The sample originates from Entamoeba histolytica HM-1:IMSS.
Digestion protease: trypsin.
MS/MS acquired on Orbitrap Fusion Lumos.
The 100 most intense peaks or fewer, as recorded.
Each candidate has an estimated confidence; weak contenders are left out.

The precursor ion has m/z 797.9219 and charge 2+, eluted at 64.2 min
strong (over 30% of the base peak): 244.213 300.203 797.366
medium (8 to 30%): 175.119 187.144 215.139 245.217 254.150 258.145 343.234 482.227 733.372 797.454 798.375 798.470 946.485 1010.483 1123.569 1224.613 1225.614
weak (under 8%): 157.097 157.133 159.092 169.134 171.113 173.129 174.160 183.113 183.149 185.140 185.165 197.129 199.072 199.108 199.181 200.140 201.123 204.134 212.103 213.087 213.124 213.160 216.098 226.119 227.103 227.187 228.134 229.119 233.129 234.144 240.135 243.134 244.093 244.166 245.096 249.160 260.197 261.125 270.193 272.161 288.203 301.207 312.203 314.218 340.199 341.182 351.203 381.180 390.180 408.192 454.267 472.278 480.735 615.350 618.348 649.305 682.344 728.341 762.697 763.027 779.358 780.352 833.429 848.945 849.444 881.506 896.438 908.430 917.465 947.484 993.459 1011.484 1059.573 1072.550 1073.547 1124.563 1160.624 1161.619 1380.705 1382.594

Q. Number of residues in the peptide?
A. 15 residues long.

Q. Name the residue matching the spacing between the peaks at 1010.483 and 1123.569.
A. For a gap of 113.086, the match is leucine or isoleucine (L/I), with residue mass 113.084.

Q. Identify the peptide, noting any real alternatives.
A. ITGVTLNVDSITM[+15.9949]SK (prob. 99%)

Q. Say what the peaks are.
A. {"234.144": "y2", "381.180": "y3", "482.227": "y4", "682.344": "y6", "896.438": "y8", "1010.483": "y9", "1123.569": "y10", "1224.613": "y11", "1380.705": "y13", "215.139": "b2", "272.161": "b3", "472.278": "b5", "618.348": "y6-CH4SO", "733.372": "y7-CH4SO", "779.358": "y7-H2O", "780.352": "y7-NH3", "390.180": "y7-H2O²⁺", "946.485": "y9-CH4SO", "993.459": "y9-NH3", "1059.573": "y10-CH4SO", "197.129": "b2-H2O", "254.150": "b3-H2O", "454.267": "b5-H2O", "187.144": "a2", "244.166": "a3", "240.135": "int(TGV-H2O)", "258.145": "int(TGV)", "947.484": "y9-CH4SO 13C", "1011.484": "y9 13C", "1124.563": "y10 13C", "1225.614": "y11 13C"}

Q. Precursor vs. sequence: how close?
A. Calculated m/z 797.9215 implies an error of +0.5 ppm.

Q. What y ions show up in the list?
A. y2, y3, y4, y6, y8, y9, y10, y11 and y13.

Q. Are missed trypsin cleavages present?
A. Missed sites: 0.

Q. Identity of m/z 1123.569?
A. m/z 1123.569 is due to y10, that is, the last 10 residues (LNVDSITMSK), charge 1+.